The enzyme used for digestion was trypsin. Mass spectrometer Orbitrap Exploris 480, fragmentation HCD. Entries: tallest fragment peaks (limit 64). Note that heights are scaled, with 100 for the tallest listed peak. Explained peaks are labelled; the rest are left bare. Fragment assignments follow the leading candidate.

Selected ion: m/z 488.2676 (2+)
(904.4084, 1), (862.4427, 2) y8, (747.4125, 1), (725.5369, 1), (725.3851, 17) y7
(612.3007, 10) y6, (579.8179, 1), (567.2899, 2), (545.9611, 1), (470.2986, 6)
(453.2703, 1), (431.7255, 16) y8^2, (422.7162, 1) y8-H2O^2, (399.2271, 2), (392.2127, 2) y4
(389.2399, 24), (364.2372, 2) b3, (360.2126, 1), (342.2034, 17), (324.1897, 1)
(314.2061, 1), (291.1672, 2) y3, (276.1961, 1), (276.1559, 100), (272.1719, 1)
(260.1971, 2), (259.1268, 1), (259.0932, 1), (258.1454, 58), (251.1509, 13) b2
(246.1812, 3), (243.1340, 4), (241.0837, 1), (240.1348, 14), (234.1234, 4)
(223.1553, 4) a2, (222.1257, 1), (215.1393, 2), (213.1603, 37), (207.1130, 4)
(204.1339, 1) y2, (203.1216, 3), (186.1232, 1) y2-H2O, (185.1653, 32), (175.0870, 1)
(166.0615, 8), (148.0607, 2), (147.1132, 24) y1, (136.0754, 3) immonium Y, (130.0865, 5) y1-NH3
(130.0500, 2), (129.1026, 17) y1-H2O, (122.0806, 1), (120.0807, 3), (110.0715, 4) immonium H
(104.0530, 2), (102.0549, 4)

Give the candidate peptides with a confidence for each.
IHLGYTSGK (very high)